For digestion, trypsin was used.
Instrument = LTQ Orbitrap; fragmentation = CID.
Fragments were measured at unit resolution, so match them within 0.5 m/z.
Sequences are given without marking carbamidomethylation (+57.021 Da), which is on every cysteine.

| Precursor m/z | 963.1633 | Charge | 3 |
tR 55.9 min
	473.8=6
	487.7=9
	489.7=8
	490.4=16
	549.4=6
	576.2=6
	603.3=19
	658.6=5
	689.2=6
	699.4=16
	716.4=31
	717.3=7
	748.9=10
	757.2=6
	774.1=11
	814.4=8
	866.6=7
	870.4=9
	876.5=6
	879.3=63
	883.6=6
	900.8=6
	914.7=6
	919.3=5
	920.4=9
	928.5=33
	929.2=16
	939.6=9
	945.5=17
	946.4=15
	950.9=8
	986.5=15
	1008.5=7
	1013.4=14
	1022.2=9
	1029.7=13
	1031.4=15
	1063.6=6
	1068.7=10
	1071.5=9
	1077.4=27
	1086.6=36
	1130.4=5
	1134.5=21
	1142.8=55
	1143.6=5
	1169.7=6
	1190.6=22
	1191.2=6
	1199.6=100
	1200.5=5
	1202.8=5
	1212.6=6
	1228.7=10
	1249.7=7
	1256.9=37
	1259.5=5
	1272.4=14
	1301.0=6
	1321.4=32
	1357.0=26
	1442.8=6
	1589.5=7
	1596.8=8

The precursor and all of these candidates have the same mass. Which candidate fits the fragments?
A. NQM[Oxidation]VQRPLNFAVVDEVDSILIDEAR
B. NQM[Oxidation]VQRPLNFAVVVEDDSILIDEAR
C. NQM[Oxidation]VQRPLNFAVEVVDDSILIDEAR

The answer is A. A count of matched b and y ions gives 24 for A, 20 for B and 19 for C.

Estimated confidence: 0.99
Ions assigned: b21^2+ (1199.6), b15^2+ (879.3), b20^2+ (1142.8), b22^2+ (1256.9), b19^2+ (1086.6), b23^2+ (1321.4), y6 (716.4), b21-H2O^2+ (1190.6), b20-H2O^2+ or b20-NH3^2+ (1134.5), y5 (603.3), y4 (490.4), b16^2+ (929.2), b17^2+ (986.5), y9 (1031.4), y9-H2O (1013.4), b7 (870.4), b16-NH3^2+ or b16-H2O^2+ (920.4), y22^2+ (1249.7), y6 isotope (717.3), b9^2+ (549.4), y11 (1259.5), b11^2+ (658.6)